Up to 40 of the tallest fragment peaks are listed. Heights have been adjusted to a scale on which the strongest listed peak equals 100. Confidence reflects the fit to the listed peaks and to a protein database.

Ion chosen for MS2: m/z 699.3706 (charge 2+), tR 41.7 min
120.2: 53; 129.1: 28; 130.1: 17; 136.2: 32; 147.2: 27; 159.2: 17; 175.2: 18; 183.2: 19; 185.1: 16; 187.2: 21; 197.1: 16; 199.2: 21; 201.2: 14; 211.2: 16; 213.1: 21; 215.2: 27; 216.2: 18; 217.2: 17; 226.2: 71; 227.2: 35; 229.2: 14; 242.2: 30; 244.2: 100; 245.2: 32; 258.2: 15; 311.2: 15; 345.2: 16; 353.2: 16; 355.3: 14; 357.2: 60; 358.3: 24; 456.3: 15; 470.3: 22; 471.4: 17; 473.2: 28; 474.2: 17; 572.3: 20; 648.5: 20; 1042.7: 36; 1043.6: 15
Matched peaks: 129.1 = y1-H2O, 147.2 = y1, 226.2 = b2-H2O, 242.2 = y2-H2O, 244.2 = b2, 357.2 = b3 or y3, 470.3 = y4
Sequence: ENIPDMEVLPLK [90%]
Modified residues: none; Theoretical neutral mass: 1396.7272 Da; Matched intensity: 33%; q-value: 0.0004; Source protein: Ribosome biogenesis protein BRX1 homolog (LOC724203, A0A7M7FXJ5); Organism: Apis mellifera; Precursor neutral mass: 1396.727 Da; Residues the ladder does not order: E1-N2, I3-V8, L9-L11

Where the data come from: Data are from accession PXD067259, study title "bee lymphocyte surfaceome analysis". Sample organism: Apis mellifera. Recorded for this sample: material: hemocytes; extract: cell-surface tryptic shaving peptides. Enzymatic digestion was performed using trypsin. How were the spectra acquired? On Orbitrap Exploris 240, using HCD. Fragment tolerance: 0.5 m/z.